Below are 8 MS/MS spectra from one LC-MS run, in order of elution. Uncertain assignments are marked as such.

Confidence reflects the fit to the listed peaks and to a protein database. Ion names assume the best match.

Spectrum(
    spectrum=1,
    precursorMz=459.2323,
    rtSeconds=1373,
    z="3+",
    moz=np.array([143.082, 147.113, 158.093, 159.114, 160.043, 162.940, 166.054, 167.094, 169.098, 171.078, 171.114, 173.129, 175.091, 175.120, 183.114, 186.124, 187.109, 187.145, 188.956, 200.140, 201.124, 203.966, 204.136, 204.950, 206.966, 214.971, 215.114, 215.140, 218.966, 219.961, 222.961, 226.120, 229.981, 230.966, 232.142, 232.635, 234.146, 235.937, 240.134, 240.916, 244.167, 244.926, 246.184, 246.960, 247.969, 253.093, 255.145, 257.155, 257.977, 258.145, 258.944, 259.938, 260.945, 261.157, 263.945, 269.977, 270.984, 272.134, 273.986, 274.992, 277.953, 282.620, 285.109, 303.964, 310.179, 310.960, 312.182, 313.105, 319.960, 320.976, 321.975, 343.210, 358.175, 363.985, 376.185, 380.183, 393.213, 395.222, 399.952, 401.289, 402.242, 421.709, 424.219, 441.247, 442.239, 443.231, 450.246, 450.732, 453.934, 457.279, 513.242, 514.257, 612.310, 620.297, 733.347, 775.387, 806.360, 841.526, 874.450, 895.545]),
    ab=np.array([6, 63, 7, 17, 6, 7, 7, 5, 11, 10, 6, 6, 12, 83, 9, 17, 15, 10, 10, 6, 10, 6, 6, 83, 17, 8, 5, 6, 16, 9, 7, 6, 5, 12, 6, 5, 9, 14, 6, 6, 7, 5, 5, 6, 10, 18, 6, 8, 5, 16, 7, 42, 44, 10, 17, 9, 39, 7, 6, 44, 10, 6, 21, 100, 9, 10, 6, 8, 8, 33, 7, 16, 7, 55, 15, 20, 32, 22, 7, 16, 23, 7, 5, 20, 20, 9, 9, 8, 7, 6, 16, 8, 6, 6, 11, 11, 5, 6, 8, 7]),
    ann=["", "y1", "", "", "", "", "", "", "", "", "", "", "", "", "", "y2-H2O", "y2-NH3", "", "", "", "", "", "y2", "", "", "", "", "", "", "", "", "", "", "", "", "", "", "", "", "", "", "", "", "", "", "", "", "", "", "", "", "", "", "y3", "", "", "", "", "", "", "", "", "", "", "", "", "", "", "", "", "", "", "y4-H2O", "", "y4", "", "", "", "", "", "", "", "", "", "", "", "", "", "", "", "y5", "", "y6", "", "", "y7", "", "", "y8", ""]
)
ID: [Carbamidomethyl]-MANKVYVHDGGK
Estimated confidence: 25%
Next best: MANK[Carbamidomethyl]VYVHDGGK (confidence 10%)

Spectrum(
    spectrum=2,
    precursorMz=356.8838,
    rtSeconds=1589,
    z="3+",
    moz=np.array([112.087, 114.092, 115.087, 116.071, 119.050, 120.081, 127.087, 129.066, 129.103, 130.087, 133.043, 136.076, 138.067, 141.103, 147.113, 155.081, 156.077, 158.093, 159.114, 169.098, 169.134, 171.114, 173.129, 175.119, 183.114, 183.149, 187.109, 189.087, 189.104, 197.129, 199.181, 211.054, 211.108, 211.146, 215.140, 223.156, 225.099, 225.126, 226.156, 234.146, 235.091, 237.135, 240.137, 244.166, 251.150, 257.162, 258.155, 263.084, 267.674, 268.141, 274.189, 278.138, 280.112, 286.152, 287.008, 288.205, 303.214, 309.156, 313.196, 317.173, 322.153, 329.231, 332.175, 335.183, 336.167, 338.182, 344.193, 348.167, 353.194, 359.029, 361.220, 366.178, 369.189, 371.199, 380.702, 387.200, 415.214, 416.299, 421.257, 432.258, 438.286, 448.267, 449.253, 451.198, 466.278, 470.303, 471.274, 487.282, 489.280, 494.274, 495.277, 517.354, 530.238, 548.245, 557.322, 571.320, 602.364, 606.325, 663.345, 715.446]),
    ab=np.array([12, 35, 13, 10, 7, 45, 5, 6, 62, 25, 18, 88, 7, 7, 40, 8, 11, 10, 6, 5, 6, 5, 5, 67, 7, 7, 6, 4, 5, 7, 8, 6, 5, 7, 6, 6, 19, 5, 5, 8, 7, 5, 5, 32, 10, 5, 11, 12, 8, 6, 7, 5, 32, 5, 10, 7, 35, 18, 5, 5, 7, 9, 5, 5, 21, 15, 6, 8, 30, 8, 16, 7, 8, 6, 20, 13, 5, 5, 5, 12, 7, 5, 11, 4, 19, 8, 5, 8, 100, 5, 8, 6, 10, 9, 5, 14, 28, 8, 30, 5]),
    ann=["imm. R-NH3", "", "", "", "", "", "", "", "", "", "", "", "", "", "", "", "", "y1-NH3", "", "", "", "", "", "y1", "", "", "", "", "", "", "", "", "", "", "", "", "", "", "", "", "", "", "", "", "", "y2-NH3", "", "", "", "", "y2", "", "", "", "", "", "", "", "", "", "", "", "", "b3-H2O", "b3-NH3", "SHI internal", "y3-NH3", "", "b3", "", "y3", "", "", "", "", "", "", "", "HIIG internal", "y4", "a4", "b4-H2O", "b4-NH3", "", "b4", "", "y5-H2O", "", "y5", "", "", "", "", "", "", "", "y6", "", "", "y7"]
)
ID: KSHIIGASVR picked at isotope +1
Estimated confidence: 99%

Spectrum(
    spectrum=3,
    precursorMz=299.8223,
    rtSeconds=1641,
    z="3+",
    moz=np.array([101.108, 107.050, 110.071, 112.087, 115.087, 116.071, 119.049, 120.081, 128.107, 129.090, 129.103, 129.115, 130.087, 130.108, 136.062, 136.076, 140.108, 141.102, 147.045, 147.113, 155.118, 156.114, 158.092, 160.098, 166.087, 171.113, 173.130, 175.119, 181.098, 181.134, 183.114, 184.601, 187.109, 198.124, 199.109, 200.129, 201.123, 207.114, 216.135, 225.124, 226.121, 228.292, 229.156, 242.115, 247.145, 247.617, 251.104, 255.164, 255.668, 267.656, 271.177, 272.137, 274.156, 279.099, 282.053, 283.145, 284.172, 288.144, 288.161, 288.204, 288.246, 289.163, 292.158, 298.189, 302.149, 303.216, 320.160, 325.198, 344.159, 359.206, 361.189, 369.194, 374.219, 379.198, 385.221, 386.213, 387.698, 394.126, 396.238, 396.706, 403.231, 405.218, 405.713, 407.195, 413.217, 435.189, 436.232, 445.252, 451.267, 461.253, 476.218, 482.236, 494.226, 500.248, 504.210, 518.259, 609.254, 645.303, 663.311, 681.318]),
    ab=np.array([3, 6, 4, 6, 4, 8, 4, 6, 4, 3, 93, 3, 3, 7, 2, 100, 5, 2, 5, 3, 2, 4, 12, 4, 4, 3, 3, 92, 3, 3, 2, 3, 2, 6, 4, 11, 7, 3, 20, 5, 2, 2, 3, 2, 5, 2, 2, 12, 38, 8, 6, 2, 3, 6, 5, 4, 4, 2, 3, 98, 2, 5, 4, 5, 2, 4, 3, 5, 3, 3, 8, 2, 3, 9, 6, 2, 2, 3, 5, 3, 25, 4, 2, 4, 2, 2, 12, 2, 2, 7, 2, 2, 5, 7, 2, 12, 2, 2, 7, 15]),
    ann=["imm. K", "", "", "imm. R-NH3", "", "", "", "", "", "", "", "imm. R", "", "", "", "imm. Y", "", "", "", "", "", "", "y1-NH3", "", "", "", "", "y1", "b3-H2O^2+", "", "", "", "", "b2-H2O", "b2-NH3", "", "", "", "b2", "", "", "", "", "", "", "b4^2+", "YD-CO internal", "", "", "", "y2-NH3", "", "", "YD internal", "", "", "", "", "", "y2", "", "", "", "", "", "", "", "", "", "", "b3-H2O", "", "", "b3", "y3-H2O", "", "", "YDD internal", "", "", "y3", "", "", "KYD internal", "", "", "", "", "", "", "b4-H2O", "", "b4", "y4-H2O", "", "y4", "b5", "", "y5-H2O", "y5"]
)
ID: SKYDDLR picked at isotope +1
Estimated confidence: 99%

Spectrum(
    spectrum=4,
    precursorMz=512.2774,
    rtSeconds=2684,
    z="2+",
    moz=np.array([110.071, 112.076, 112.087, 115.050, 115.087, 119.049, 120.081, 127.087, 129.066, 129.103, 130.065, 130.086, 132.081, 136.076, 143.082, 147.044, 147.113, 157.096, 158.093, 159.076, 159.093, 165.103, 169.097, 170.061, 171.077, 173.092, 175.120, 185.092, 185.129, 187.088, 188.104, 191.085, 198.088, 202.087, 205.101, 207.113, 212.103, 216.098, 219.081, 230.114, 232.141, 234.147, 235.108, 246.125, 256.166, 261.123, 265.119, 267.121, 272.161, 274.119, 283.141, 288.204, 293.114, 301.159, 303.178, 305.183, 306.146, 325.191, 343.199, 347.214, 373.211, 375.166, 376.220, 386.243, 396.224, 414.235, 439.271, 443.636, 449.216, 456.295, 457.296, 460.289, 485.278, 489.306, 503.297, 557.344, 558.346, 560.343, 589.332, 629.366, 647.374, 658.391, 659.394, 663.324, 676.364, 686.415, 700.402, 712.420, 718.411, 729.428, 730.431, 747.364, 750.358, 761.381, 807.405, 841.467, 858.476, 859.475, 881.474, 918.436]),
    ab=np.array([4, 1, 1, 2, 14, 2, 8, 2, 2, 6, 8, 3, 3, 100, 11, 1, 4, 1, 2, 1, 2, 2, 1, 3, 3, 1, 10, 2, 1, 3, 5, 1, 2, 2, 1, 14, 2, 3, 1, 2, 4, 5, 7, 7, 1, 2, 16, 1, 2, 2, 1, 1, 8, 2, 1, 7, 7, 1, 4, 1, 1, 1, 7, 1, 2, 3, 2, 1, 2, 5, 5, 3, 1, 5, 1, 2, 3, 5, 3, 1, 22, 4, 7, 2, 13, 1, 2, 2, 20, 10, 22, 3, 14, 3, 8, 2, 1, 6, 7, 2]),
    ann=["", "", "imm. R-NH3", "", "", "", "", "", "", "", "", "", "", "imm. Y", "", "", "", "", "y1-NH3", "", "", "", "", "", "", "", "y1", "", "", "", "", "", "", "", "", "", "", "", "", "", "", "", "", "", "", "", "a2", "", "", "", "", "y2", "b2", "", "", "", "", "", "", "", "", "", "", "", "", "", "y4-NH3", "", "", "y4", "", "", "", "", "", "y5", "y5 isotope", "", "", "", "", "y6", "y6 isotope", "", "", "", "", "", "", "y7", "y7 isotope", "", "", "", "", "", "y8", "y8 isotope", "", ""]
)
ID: YEATTPAIR picked at isotope +2
Estimated confidence: 90%

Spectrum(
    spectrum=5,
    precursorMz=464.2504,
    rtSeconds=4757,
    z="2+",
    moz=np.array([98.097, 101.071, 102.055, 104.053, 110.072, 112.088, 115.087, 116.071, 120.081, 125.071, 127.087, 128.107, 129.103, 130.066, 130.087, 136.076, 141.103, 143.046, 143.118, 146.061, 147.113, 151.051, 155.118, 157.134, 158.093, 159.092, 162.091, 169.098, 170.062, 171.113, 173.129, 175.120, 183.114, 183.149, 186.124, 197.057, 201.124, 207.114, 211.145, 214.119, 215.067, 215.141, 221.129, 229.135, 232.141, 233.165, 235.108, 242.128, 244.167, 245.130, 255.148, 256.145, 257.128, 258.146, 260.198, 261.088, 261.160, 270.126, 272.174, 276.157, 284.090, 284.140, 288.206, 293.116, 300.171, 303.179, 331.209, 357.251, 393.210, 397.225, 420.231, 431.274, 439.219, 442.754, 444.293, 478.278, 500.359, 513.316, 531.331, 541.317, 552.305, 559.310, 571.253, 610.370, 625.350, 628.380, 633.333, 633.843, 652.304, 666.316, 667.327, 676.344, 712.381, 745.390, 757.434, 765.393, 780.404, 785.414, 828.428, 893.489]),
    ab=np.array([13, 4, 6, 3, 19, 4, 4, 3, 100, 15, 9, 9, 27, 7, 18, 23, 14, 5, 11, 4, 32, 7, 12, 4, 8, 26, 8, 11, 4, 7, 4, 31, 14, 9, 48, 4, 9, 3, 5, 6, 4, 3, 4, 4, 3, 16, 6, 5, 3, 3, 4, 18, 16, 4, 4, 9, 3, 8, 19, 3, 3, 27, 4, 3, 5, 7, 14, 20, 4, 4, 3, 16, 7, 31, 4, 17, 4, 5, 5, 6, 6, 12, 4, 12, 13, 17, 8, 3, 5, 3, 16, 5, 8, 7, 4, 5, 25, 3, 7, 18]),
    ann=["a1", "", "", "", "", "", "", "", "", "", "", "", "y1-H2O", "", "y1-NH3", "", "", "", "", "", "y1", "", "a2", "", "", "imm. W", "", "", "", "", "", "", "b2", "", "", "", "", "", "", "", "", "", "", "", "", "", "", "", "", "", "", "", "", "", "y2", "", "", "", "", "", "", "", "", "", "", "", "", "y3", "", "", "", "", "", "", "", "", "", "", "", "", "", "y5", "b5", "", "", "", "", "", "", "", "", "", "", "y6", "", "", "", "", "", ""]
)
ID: [Delta:H(2)C(2)]-VGWSDPIK
Estimated confidence: 45%

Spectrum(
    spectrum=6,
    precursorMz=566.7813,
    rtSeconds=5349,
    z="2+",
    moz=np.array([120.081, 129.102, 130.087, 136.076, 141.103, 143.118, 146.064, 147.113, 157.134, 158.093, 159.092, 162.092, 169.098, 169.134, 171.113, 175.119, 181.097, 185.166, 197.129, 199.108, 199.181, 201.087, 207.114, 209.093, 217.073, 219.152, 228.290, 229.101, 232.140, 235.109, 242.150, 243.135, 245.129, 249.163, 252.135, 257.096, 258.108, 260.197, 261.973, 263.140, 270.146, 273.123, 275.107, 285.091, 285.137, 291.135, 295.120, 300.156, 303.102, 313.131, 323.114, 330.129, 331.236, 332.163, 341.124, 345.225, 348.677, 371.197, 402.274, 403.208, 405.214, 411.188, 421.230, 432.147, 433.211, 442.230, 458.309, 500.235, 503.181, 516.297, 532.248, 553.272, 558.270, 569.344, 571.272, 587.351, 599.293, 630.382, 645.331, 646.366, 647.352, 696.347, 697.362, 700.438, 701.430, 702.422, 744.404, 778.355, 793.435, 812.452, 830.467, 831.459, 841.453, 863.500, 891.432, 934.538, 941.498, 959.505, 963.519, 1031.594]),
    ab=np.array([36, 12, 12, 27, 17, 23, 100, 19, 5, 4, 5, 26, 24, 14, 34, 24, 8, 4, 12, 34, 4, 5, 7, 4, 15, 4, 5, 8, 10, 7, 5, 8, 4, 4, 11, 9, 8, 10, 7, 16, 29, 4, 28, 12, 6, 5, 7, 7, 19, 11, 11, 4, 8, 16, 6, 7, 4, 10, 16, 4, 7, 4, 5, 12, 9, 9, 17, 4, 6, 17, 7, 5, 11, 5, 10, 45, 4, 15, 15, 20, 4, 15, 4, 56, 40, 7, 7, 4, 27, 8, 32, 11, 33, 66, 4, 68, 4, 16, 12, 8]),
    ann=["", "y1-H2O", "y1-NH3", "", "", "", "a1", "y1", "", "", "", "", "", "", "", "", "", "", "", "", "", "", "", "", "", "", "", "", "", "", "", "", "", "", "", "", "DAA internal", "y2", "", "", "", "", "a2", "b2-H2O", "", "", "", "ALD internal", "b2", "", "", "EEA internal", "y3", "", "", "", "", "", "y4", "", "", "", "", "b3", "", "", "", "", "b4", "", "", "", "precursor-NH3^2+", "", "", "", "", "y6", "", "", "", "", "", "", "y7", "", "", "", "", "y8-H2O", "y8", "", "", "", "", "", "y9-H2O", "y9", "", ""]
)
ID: [Delta:H(2)C(2)]-M[Oxidation]EEALDAAIK
Estimated confidence: 90%

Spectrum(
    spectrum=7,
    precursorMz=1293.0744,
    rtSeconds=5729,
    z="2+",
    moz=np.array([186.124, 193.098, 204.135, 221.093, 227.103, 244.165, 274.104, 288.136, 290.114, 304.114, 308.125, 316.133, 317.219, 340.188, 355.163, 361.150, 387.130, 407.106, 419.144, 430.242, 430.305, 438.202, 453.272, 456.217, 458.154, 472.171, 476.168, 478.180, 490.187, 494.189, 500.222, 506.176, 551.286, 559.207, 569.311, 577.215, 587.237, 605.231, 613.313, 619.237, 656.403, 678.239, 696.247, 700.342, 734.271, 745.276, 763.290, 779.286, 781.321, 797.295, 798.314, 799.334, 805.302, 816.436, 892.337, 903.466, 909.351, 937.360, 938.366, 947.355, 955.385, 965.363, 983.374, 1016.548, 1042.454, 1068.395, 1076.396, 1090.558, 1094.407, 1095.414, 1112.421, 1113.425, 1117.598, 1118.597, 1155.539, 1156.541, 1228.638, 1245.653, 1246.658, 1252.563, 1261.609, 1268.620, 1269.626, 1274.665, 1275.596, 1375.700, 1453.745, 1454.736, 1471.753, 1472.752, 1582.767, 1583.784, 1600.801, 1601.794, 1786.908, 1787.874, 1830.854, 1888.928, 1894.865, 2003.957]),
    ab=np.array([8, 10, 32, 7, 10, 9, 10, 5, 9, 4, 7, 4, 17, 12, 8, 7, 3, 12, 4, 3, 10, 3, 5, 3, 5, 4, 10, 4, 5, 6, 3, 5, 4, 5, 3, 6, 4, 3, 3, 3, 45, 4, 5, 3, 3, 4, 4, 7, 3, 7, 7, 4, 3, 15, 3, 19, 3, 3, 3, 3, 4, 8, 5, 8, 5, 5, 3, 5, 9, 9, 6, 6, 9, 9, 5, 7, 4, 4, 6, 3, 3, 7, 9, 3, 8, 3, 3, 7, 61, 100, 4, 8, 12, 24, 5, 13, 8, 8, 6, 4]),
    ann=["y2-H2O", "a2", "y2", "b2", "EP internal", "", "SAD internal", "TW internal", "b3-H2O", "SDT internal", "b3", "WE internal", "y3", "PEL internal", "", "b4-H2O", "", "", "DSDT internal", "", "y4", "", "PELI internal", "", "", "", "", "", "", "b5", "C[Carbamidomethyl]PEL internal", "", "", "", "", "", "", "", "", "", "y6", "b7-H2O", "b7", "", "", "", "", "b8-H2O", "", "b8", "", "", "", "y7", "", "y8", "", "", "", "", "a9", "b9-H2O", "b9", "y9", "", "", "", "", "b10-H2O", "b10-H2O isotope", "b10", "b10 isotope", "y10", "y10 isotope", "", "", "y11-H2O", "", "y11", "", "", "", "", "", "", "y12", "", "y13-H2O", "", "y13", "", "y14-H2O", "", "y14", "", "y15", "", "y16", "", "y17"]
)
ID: GYSADSDTWEPEQ[Deamidated]TLSC[Carbamidomethyl]PELIGK picked at isotope +1
Estimated confidence: 90%

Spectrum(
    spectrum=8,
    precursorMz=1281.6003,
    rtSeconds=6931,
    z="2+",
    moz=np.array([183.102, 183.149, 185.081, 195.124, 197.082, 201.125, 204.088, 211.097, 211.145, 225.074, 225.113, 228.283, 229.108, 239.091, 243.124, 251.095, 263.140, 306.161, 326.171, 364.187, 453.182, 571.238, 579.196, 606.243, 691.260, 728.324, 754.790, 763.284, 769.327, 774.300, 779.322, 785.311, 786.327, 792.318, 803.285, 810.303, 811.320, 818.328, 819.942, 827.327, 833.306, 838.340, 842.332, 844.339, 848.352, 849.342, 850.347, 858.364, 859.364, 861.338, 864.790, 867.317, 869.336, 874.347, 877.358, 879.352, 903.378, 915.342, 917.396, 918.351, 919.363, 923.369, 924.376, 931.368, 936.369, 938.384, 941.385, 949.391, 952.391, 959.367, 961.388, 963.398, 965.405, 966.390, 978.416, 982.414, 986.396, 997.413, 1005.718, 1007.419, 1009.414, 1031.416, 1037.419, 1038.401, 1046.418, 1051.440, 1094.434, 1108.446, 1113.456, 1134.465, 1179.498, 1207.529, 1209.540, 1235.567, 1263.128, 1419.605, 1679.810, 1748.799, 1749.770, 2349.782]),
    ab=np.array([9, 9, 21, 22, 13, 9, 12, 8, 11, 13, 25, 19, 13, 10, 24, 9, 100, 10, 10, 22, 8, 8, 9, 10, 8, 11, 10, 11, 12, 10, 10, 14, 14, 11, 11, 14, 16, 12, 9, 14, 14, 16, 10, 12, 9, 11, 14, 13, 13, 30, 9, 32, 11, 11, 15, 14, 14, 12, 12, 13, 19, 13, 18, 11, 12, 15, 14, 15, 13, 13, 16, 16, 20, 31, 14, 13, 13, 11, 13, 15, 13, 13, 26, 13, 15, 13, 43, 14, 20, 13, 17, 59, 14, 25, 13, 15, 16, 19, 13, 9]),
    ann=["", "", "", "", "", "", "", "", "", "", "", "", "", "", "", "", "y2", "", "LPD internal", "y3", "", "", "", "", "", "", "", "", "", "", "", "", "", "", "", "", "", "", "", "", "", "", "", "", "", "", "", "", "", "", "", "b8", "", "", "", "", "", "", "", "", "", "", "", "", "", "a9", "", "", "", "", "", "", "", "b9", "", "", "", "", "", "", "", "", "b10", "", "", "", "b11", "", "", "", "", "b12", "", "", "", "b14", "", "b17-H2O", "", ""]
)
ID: MAFGHDGEVAGLPDIFSWFVTPF + a sodium ion in place of a proton (+21.982 Da) (site open)
Estimated confidence: 40%

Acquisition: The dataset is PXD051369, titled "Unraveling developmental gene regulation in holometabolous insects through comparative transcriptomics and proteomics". The sample under study is from Bombyx mori. Recorded for this sample: material: whole animal; time: pupa, day 3 post-pupation; stage: pupa. The protease used was trypsin. Acquisition details: instrument Orbitrap Exploris 480, fragmentation HCD.